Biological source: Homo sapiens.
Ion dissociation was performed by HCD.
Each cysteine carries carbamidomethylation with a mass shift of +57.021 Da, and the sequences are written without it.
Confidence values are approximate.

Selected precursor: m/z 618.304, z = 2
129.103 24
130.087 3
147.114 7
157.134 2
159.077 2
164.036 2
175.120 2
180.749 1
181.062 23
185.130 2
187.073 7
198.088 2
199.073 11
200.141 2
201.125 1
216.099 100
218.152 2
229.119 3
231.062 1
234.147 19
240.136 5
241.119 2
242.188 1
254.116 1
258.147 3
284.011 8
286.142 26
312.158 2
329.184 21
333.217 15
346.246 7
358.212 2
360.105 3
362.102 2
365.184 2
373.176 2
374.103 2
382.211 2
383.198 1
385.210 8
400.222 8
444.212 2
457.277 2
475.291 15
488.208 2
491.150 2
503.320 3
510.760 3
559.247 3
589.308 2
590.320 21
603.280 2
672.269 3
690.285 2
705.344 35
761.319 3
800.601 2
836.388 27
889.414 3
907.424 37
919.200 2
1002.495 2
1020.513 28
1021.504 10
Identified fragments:
147.114  y1 +K
218.152  y2 +A
346.246  y3 +K
475.291  y4 +E
590.320  y5 +D
705.344  y6 +N(deam)
836.388  y7 +M
907.424  y8 +A
1020.513  y9 +I
510.760  y9^2
216.099  b2 +SQ
329.184  b3 +I
400.222  b4 +A
761.319  b7 +MN(deam)D
129.103  y1-18
130.087  y1-17
200.141  y2-18
201.125  y2-17
457.277  y4-18
889.414  y8-18
1002.495  y9-18
198.088  b2-18
199.073  b2-17
312.158  b3-17
382.211  b4-18
383.198  b4-17
157.134  internal IA-28
185.130  internal IA
231.062  internal N(deam)D
240.136  internal EK-18
258.147  internal EK
360.105  internal N(deam)DE
362.102  internal MN(deam)D
373.176  internal DEK
444.212  internal DEKA
491.150  internal MN(deam)DE
Possible sequences:
  SQIAMN(deam)DEKAK: very high, 99%
Mods: deamidation on N6 | Molecular formula: C50H86N14O20S | Calculated mass: 1234.5864 Da | Bond coverage: 9 of 10 | Source protein: Sodium-dependent phosphate transport protein 2B (SLC34A2, O95436) | Position in protein: 284-294 | Species: Homo sapiens | Neutral mass: 1234.593 Da